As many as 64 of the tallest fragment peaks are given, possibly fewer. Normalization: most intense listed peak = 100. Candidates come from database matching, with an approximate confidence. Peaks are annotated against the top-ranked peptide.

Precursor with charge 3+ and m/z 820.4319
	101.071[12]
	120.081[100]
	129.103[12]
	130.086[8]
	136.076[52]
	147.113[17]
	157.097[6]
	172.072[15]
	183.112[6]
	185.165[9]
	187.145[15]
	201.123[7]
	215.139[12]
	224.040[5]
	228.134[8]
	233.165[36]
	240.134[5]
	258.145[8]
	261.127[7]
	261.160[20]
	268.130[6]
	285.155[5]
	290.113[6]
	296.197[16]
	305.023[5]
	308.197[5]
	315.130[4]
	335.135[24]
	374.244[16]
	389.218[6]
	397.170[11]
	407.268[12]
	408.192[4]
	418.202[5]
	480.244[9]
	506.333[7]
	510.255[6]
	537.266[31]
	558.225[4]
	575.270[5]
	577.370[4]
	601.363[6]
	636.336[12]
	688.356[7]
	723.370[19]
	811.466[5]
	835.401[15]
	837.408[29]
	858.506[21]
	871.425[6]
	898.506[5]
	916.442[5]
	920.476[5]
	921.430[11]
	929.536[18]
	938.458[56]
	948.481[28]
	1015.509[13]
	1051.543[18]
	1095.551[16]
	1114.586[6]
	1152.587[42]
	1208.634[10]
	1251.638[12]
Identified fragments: 147.113 [y1 +K], 480.244 [y4 +GFE], 537.266 [y5 +G], 636.336 [y6 +V], 723.370 [y7 +S], 837.408 [y8 +N], 938.458 [y9 +T], 1051.543 [y10 +L], 1152.587 [y11 +T], 261.160 [b2 +LF], 389.218 [b3 +Q], 835.401 [b7], 948.481 [b8 +L], 1095.551 [b9 +F], 1208.634 [b10 +L], 129.103 [y1-H2O], 130.086 [y1-NH3], 258.145 [y2-H2O], 921.430 [y9-NH3], 233.165 [a2], 157.097 [internal VG], 183.112 [internal VT-H2O], 187.145 [internal TL-CO], 201.123 [internal VT], 215.139 [internal TL], 261.127 [internal IM[+15.9949]], 315.130 [internal QGE], 374.244 [internal LFL], 408.192 [internal M[+15.9949]LF], 101.071 [immonium Q], 120.081 [immonium F]
Top candidate: LFQGEIM[+15.9949]LFLVTLTNSVGGFEK - 99%
Mods: oxidation on M7 | Theoretical neutral mass: 2458.2818 Da | Mass error: -3.2 ppm | Backbone bonds with an ion: 15 of 21 | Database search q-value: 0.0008 | Protein match: Diacylglycerol kinase (dagK, O31502) | Taxon: Bacillus subtilis | Order taken from the database: L1-F2, G4-M7, G19-E21

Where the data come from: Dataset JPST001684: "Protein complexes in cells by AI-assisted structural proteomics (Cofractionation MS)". Sample organism: Bacillus subtilis subsp. subtilis str. 168. The sample: strain: 168. The protease here was trypsin. The data come from Q Exactive.